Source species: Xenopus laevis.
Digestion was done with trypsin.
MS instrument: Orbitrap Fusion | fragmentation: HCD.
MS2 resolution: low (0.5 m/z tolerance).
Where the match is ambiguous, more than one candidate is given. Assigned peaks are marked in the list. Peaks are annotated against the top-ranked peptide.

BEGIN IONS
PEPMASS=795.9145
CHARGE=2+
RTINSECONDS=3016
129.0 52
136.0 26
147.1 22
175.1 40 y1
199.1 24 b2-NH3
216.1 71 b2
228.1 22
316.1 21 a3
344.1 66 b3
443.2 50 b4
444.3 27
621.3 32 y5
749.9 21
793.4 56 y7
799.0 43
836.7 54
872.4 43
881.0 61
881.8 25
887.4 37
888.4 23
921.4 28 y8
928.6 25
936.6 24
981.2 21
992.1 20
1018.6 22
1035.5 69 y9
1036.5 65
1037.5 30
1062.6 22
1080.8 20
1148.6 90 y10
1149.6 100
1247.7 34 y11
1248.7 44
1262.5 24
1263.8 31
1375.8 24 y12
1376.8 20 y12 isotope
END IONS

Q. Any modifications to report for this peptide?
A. Negative.

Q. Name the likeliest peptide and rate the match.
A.
1. SQQVLNQGDVFTVR (confident)

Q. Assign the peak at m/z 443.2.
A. m/z 443.2 corresponds to b4, i.e. the first 4 residues (SQQV), charge 1+.

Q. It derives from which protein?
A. GRAM domain-containing protein (XELAEV_18007956mg, A0A974E1T0), residues 297 to 310 (not unique: other genes encoding it, 1).

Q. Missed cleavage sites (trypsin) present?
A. Missed cleavages: none.

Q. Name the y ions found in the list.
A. y1, y5, y7, y8, y9, y10, y11 and y12.